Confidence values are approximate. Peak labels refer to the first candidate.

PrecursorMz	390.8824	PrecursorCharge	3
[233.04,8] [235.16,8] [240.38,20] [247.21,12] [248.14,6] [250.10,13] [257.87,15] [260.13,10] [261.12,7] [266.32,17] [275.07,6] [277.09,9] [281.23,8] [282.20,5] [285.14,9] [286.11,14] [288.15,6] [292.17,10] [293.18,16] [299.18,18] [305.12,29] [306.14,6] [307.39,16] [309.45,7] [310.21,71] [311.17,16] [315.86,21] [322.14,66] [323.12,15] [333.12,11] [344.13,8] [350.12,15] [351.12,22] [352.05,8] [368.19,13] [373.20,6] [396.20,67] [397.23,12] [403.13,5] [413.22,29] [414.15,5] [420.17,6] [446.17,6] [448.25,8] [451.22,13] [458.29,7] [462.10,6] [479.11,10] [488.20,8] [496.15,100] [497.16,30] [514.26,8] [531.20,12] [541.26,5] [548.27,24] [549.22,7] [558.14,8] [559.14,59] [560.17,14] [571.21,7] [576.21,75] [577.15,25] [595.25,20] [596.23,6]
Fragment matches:
y2: 310.21
y3: 496.15
y4: 595.25
b3: 299.18
b4: 413.22
b5: 576.21
y2-18: 292.17
b4 isotope: 414.15
y3 isotope: 497.16
b5 isotope: 577.15
y4 isotope: 596.23
Sequence: KGLNYVWYK [0.98]
Error: +1.7 ppm; Backbone bonds with an ion: 5 of 8; From protein: Oligopeptide-binding protein AppA (appA, P42061); Location: 461-469; Taxon: Bacillus subtilis; Order not shown by the fragments: K1-L3, Y8-K9

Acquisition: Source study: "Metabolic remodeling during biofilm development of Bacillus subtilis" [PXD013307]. The sample material stems from Bacillus subtilis subsp. subtilis NCIB 3610 = ATCC 6051 = DSM 10. Recorded for this sample: strain: NCIB 3610; material: pellicle biofilm cells; time: 32 h. Digestion was done with trypsin. MS/MS fragmentation: HCD. Fragment m/z values are accurate only to about 0.5.